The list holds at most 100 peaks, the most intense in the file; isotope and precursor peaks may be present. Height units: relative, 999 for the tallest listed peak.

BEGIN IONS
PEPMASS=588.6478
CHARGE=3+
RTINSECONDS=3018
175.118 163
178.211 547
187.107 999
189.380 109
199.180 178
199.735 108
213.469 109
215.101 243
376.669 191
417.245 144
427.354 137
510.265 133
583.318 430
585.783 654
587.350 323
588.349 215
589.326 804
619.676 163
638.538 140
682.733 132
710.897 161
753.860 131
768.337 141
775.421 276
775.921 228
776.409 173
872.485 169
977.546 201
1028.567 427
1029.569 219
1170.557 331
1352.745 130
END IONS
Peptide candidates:
1. DVEAAIHGVGLDVAIER (prob. 90%)
Mods: none
Chemical formula: C76H126N22O26
Source protein: phosphoserine phosphatase (serB, A0QRA0)
Location: 70-86
Protein's organism: Mycolicibacterium smegmatis
Peaks accounted for:
187.107	a2
583.318	y11(2+)
1028.567	y10
775.421	y15(2+)
215.101	b2
775.921	y15(2+)+i
1029.569	y10+i
872.485	y8
175.118	y1
710.897	y14(2+)
417.245	y3

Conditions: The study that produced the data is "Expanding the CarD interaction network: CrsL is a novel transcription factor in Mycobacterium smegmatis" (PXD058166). The sample was sourced from Mycolicibacterium smegmatis. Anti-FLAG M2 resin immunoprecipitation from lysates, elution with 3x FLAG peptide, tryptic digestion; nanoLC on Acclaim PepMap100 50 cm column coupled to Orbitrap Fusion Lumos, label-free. Conditions of this sample: material: cells; genotype: CarD-FLAG; treatment: anhydrotetracycline induction; dose: 1 ng/mL anhydrotetracycline; time: stationary phase (24 h); medium: Middlebrook 7H9 with 0.2% glycerol and 0.05% Tween 80; extract: anti-FLAG immunoprecipitation eluate. Digestion protease: trypsin. Note that the data were acquired on Orbitrap Fusion Lumos with HCD fragmentation.